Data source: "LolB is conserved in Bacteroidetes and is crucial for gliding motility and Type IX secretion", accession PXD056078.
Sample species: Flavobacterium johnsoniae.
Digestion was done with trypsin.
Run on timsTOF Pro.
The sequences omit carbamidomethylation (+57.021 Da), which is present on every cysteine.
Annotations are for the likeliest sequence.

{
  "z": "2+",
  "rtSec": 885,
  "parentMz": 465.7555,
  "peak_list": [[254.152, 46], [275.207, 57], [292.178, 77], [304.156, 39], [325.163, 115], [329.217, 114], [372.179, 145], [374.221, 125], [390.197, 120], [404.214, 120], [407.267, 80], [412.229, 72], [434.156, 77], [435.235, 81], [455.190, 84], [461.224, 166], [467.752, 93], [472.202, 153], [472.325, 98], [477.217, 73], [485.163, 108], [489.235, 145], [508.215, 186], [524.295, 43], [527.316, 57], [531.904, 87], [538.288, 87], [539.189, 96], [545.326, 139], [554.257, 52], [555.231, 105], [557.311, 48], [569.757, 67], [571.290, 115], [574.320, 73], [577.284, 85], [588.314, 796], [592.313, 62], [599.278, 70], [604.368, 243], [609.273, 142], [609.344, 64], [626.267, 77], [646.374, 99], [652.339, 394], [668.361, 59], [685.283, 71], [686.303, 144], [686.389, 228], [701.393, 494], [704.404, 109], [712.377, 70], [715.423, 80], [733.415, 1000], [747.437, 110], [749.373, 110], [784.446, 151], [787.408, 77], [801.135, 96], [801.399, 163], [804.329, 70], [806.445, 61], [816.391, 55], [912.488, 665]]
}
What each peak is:
- y2 +ER, 304.156
- y4 +NA, 489.235
- y5 +V, 588.314
- y6 +L, 701.393
- y5-NH3, 571.290
- y7-H2O, 784.446
- b5-H2O, 538.288
- b6-H2O, 609.344
Best hit: QTLVNAER - firm, 99%
Modifications: none
Molecular formula: C38H67N13O14
Error: +3.7 ppm
Share of listed intensity explained: 21%
Bonds covered: 4 of 7
Species: Flavobacterium johnsoniae
Neutral mass: 929.496 Da
Residues whose order the peaks leave open: Q1-T2, N5-A6, E7-R8